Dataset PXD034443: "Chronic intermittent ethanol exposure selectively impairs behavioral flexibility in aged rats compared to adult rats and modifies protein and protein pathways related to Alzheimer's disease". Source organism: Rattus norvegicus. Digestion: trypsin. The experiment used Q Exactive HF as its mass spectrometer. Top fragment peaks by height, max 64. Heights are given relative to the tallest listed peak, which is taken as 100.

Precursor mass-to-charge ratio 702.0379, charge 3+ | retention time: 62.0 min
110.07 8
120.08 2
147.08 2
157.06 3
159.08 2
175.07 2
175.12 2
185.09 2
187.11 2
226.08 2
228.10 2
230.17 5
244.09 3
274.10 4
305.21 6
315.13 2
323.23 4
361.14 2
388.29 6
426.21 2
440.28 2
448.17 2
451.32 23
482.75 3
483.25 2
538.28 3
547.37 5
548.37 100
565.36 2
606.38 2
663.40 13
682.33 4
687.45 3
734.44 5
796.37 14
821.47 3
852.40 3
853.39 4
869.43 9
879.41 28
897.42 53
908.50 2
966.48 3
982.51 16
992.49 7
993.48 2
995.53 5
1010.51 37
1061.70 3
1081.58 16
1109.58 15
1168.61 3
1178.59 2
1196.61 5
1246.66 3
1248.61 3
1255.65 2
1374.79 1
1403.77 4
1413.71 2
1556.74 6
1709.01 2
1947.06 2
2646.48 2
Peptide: RFSFSGNTLVSSSADPK(tmtpro)
Confidence: almost certain, 99%
PTMs: a TMTpro tag on K17
Formula: C86[13C]7H147N23[15N]2O30
Calculated monoisotopic mass: 2103.0921 Da
Error: -0.1 ppm
Bond coverage: 12 of 16
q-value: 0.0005
Observed mass: 2103.092 Da
Order not shown by the fragments: R1-F4, S5-G6
Ions assigned: 451.32 y1, 548.37 y2, 663.40 y3, 734.44 y4, 821.47 y5, 908.50 y6, 995.53 y7, 538.28 b4, 682.33 b6, 796.37 b7, 897.42 b8, 1010.51 b9, 1109.58 b10, 1196.61 b11, 1556.74 b15, 879.41 b8-18, 992.49 b9-18, 993.48 b9-17, 1178.59 b11-18, 869.43 a8, 982.51 a9, 1081.58 a10, 1168.61 a11, 147.08 int SS-28, 157.06 int SS-18, 159.08 int SA, 175.07 int SS, 187.11 int VS, 274.10 int SAD, 361.14 int SSAD, 120.08 immonium F, 305.21 intact tag